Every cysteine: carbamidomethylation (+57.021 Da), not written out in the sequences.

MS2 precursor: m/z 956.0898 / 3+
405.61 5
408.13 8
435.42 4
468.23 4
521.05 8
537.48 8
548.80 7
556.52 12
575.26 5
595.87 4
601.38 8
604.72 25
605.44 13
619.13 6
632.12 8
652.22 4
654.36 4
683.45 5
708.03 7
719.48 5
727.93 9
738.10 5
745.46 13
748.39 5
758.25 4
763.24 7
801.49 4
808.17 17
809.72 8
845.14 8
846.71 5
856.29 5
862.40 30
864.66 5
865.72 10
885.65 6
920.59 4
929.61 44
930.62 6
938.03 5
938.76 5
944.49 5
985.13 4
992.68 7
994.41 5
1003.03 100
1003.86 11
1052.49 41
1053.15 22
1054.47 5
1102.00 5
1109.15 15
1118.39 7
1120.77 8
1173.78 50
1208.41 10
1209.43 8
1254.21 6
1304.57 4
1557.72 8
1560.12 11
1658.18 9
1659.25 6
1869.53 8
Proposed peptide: GSDTCELVFENCFVPHENVLGEEGK
Reliability: very high
Alternative assignments: none
Molecular formula: C122H184N32O44S2
Monoisotopic mass: 2865.2586 Da
Share of listed intensity explained: 56%
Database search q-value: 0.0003
Precursor neutral mass: 2865.248 Da
What each peak is:
ion	m/z
y6	632.12
y10(2+)	556.52
y11	1208.41
y11(2+)	604.72
y12(2+)	654.36
y13(2+)	727.93
y14(2+)	808.17
y15(2+)	864.66
y16(2+)	929.61
y17(2+)	1003.03
y18(2+)	1052.49
y20(2+)	1173.78
b5	521.05
b7	763.24
b8	862.40
y19(2+) or b19-H2O(2+)	1109.15
y11 M+1	1209.43

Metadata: The sample derives from Oryza sativa. Experimental condition: material: undifferentiated cultured cells; extract: tryptic digest; fraction: IEF fraction 1. The proteins were cleaved with trypsin. Source instrument: LTQ Orbitrap. Fragment masses are of low resolution, good to about 0.5 m/z.